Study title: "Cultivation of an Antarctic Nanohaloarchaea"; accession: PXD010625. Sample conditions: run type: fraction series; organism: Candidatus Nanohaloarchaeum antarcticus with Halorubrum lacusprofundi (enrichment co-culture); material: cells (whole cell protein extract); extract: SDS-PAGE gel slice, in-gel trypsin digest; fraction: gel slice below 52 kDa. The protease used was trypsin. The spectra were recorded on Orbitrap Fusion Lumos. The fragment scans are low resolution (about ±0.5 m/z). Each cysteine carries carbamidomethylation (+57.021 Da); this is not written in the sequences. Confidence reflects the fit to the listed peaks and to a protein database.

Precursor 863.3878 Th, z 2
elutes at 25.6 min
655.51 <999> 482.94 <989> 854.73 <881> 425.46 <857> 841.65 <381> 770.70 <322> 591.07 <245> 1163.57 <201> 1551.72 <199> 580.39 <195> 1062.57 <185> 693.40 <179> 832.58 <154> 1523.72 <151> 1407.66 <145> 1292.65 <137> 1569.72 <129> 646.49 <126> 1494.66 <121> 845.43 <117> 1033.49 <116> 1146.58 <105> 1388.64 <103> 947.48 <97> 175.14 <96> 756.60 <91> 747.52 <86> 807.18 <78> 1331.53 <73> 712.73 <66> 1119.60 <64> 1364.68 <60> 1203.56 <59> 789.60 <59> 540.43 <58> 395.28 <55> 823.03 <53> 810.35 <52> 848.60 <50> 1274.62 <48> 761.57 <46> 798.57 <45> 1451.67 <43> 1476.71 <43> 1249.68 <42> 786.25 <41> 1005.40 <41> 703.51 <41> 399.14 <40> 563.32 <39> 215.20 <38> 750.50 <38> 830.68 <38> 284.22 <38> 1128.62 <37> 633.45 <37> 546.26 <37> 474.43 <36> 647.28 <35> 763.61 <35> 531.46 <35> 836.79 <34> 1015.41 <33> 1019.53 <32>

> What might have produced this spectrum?
(+42.01)-ATSDETDDRIGQGYR
Match probability: 0.99

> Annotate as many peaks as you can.
655.51	y11²⁺
482.94	y8²⁺
854.73	p-H2O²⁺
425.46	y7²⁺
591.07	y10²⁺
1163.57	y10-NH3
1551.72	b14
580.39	y5
1062.57	y9-NH3
693.40	y6
832.58	y7-NH3
1523.72	a14
1407.66	y12-NH3
1292.65	y11-NH3
646.49	y11-H2O²⁺
1494.66	y13-NH3
1033.49	b9
1146.58	b10
1388.64	b13
947.48	y8-NH3
175.14	y1
756.60	y13²⁺
747.52	y13-H2O²⁺
1331.53	b12
1203.56	b11
540.43	y9²⁺
395.28	y3
1005.40	a9
399.14	b4-H2O
563.32	y5-NH3
215.20	b2
284.22	b3-H2O
1128.62	b10-H2O
546.26	b5
647.28	b6
531.46	y9-H2O²⁺
1015.41	b9-H2O